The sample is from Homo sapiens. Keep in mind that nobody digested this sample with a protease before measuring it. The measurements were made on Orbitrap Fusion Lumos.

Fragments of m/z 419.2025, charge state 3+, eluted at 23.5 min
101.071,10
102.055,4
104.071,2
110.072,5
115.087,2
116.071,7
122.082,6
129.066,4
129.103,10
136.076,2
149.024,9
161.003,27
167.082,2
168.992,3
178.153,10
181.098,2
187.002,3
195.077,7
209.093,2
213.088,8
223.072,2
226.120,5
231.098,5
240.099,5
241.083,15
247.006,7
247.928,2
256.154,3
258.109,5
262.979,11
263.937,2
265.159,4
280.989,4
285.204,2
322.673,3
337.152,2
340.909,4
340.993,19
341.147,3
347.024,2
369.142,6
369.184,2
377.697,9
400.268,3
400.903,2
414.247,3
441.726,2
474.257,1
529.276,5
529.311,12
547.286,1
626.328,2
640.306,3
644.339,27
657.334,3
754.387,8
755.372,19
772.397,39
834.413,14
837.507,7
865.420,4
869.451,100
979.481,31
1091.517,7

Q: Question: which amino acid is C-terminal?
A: Proline, written P.

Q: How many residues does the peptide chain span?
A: 10 residues in total.

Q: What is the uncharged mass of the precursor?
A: (m/z − 1.00728) × 3 = 1254.586 Da.

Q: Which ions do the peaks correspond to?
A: 101.07 -> imm. Q, 102.06 -> a1, 116.07 -> y1, 226.12 -> int(QP), 231.10 -> a2, 240.10 -> int(EQ-H2O), 241.08 -> b2-H2O, 256.15 -> y4-H2O^2+, 258.11 -> int(EQ), 265.16 -> y4^2+, 285.20 -> int(RK), 322.67 -> y5^2+, 341.15 -> int(PQD), 369.14 -> b3-H2O, 377.70 -> y6-H2O^2+, 400.27 -> y3, 414.25 -> int(ERK), 529.28 -> int(DERK), 529.31 -> y4, 626.33 -> y5-H2O, 644.34 -> y5, 754.39 -> y6-H2O, 755.37 -> y6-NH3, 772.40 -> y6, 869.45 -> y7

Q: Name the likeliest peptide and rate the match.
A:
1) EEQPQDERKP: 0.98

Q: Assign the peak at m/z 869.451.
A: The m/z 869.451 peak is y7, meaning the last 7 residues (PQDERKP), charge 1+.

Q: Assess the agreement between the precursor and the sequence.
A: The calculated m/z equals 419.2020; accordingly, the error equals +1.3 ppm.